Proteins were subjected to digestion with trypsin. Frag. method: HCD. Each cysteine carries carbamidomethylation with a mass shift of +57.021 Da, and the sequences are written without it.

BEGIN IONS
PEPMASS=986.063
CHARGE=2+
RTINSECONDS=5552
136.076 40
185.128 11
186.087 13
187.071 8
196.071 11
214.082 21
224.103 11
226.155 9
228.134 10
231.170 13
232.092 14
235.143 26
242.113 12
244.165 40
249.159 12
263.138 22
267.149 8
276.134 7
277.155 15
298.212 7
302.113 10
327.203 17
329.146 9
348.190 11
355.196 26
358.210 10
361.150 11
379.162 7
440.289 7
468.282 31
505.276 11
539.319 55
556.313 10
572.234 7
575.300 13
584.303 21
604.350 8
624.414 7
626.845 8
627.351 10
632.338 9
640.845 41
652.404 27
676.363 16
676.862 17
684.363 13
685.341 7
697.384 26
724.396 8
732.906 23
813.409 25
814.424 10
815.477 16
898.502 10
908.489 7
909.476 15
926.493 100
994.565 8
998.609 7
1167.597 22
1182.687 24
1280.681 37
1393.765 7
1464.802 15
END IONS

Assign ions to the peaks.
231.170: y2 +VL; 556.313: b5; 684.363: b6 +Q; 813.409: b7 +E; 926.493: b8 +I; 1167.597: b11 +PSG; 584.303: b11++; 1280.681: b12 +L; 640.845: b12++; 1393.765: b13 +L; 697.384: b13++; 1464.802: b14 +A; 732.906: b14++; 908.489: b8-H2O; 575.300: b11-H2O++; 724.396: b14-NH3++; 898.502: a8; 185.128: internal-LA; 224.103: internal-PSG-H2O; 228.134: internal-LN; 235.143: internal-YV-CO; 242.113: internal-PSG; 249.159: internal-LY-CO; 263.138: internal-YV; 277.155: internal-LY; 298.212: internal-LLA; 329.146: internal-EAQ; 348.190: internal-ALY; 355.196: internal-IPSG; 468.282: internal-PSGLL; 539.319: internal-PSGLLA; 136.076: immonium Y

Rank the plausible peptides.
1. KLNEAQEIPSGLLALYVL: near certain